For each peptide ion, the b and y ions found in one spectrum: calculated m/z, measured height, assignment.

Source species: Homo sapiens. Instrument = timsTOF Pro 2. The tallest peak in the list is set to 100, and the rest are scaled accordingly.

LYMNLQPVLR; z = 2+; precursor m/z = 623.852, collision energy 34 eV
277.155 100% (b2); 484.324 88% (y4); 612.383 84% (y5); 725.467 59% (y6);
839.510 38% (y7); 970.550 14% (y8); 1072.586 30% (b9)

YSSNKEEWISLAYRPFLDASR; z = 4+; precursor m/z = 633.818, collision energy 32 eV
333.188 94% (y3); 562.796 46% (y9 2+); 598.315 60% (y10 2+); 654.857 59% (y11 2+);
698.373 90% (y12 2+); 754.915 40% (y13 2+); 805.420 16% (y7); 838.358 36% (b7);
976.997 100% (y16 2+); 1024.437 37% (b8); 1137.521 14% (b9)

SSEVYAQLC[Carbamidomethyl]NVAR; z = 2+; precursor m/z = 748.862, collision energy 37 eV
246.156 54% (y2); 304.114 100% (b3); 345.224 36% (y3); 403.182 23% (b4);
459.267 7% (y4); 566.246 23% (b5); 619.298 31% (y5); 637.283 17% (b6);
732.382 48% (y6); 860.441 31% (y7); 931.478 36% (y8); 1094.541 58% (y9);
1193.609 12% (y10); 1322.652 12% (y11)

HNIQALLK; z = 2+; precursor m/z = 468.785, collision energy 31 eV
252.109 34% (b2); 260.197 15% (y2); 365.193 30% (b3); 373.281 19% (y3);
444.318 26% (y4); 493.252 48% (b4); 564.289 100% (b5); 572.377 21% (y5);
677.373 34% (b6); 685.461 5% (y6); 790.457 16% (b7); 799.504 5% (y7)

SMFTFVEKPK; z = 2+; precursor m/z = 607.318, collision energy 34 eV
244.166 10% (y2); 366.148 20% (b3); 372.261 24% (y3); 467.196 11% (b4);
501.303 100% (y4); 600.372 25% (y5); 747.440 36% (y6); 848.488 58% (y7);
995.556 20% (y8)

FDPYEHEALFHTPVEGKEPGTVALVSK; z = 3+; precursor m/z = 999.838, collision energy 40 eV
446.297 16% (y4); 517.334 15% (y5); 564.835 36% (y11 2+); 755.927 15% (y15 2+);
774.472 100% (y8); 789.320 37% (b6); 806.451 66% (y16 2+); 906.915 64% (b15 2+);
918.363 36% (b7); 935.426 40% (b16 2+); 989.400 15% (b8); 999.473 64% (b17 2+);
1000.567 66% (y10); 1040.575 67% (y20 2+); 1105.097 37% (y21 2+); 1173.626 34% (y22 2+);
1185.684 72% (y12); 1238.148 16% (y23 2+); 1382.684 61% (b25 2+); 1487.659 75% (b12);
1510.848 66% (y15)

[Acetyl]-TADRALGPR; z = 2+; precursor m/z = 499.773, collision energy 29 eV
442.277 100% (y4); 486.231 44% (b4); 727.373 44% (b7); 784.442 37% (y7);
824.426 21% (b8)

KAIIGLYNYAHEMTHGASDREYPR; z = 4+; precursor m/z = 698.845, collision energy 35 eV
313.223 73% (b3); 360.693 44% (y5 2+); 426.307 31% (b4); 483.329 45% (b5);
497.241 8% (y8 2+); 518.795 100% (b9 2+); 525.752 39% (y9 2+); 554.313 40% (b10 2+);
564.278 18% (y4); 644.805 35% (y11 2+); 687.364 49% (b12 2+); 710.325 30% (y12 2+);
720.379 19% (y5); 759.476 50% (b7); 774.847 62% (y13 2+); 803.408 8% (b14 2+);
843.376 48% (y14 2+); 873.519 16% (b8); 878.895 38% (y15 2+); 922.438 20% (y7);
960.426 22% (y16 2+); 979.483 35% (b18 2+); 1017.448 50% (y17 2+); 1036.583 8% (b9);
1098.979 46% (y18 2+); 1155.521 17% (y19 2+); 1184.032 20% (y20 2+); 1240.574 70% (y21 2+);
1297.116 8% (y22 2+)

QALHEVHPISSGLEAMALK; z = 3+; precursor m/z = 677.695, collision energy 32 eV
408.212 55% (b7 2+); 450.246 60% (b4); 456.738 50% (b8 2+); 462.274 57% (y4);
513.280 59% (b9 2+); 533.312 67% (y5); 579.289 11% (b5); 600.312 10% (b11 2+);
608.834 78% (y12 2+); 628.823 100% (b12 2+); 677.363 75% (y13 2+); 678.357 52% (b6);
749.886 36% (b14 2+); 785.405 11% (b15 2+); 791.419 37% (y15 2+); 815.416 40% (b7);
832.460 49% (y8); 859.948 24% (y16 2+); 886.443 11% (b17 2+); 916.490 47% (y17 2+);
952.009 35% (y18 2+); 1006.524 19% (y10); 1112.585 23% (b10); 1119.608 19% (y11);
1353.719 38% (y13)

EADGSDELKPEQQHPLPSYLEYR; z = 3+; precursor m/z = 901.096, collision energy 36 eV
338.182 49% (y2); 701.859 49% (y11 2+); 765.889 24% (y12 2+); 878.936 100% (y14 2+);
927.457 25% (y7); 945.416 25% (b9); 999.526 71% (y16 2+); 1182.553 25% (b21 2+);
1299.570 49% (b12)

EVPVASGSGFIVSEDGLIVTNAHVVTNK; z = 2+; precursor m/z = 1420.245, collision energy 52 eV
461.272 96% (y4); 931.452 100% (b10); 983.527 14% (y9); 1143.604 33% (b12);
1359.679 57% (b14); 1696.886 39% (y16)

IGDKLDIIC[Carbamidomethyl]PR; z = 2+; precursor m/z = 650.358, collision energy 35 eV
272.172 50% (y2); 286.140 24% (b3); 414.235 85% (b4); 432.202 84% (y3);
527.319 10% (b5); 545.286 93% (y4); 642.346 86% (b6); 658.370 93% (y5);
755.430 24% (b7); 773.397 100% (y6); 868.514 13% (b8); 886.482 46% (y7);
1014.576 48% (y8); 1028.544 56% (b9); 1129.603 10% (y9); 1186.625 11% (y10)

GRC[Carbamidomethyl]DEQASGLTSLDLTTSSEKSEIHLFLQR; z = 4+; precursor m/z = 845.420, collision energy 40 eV
303.178 43% (y2); 409.167 48% (b7 2+); 416.262 37% (y3); 481.193 23% (b9 2+);
489.187 51% (b4); 528.303 37% (y8 2+); 537.735 100% (b10 2+); 563.330 39% (y4);
588.259 27% (b11 2+); 618.230 8% (b5); 676.414 9% (y5); 743.904 23% (y12 2+);
746.289 45% (b6); 802.373 51% (b15 2+); 813.473 8% (y6); 817.326 8% (b7);
837.944 19% (y14 2+); 888.468 36% (y15 2+); 904.358 16% (b8); 961.379 9% (b9);
1002.523 8% (y17 2+); 1074.463 17% (b10); 1102.582 19% (y19 2+); 1142.632 40% (y9);
1153.105 52% (y20 2+); 1175.511 20% (b11); 1209.647 9% (y21 2+); 1283.600 20% (b24 2+);
1317.193 8% (y24 2+)